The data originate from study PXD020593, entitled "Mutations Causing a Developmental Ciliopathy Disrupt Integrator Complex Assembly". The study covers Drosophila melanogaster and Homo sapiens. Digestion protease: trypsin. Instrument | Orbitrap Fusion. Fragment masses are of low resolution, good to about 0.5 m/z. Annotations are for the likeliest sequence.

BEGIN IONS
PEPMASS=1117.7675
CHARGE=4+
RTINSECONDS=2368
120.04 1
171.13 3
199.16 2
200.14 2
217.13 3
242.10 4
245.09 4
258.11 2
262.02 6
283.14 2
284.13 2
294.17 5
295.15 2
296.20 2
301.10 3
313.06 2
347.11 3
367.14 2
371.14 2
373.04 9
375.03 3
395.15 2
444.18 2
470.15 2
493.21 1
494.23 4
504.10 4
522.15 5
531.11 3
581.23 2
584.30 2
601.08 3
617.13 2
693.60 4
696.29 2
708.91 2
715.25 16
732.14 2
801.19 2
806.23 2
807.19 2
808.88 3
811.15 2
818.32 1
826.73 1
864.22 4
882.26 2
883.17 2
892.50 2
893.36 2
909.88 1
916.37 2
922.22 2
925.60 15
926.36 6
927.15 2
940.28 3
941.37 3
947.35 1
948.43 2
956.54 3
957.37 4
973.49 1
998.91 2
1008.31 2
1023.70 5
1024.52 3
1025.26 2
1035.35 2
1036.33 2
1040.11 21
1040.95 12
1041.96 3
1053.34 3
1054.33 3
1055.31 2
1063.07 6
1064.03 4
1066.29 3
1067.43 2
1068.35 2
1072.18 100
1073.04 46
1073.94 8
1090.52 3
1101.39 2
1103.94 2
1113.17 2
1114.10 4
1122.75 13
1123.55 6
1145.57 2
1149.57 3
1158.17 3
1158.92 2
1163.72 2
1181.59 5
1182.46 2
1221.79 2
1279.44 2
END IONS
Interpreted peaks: 371.14 y3 +HSK, 531.11 y4 +C(+57.02), 864.22 y6 +WM(+15.99), 1066.29 y8 +SD, 925.60 y16++, 1072.18 y19++ +PPV, 1122.75 y20++ +T, 1158.17 y21++ +A, 262.02 b3 +GFG, 375.03 b4 +L, 522.15 b5 +F, 940.28 b9, 1053.34 b10 +L, 1181.59 b11 +Q, 504.10 b5-H2O, 1067.43 y8 isotope, 1182.46 b11 isotope
What it could be:
* GFGLFSSDELQDIDEQMLQATPPVPTNSLASLSDWM(+15.99)C(+57.02)HSK 90%
Elemental formula: C193H295N49O67S3; Bond coverage: 14 of 39; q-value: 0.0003; Protein: Integrator complex subunit 8 (IntS8, A1ZAK1); Residues: 486-525; Taxon: Drosophila melanogaster; Stretches of unproven order: G1-G3, S6-E9, D12-Q19, P22-V24, P25-L32, S33-D34, W35-M36, H38-K40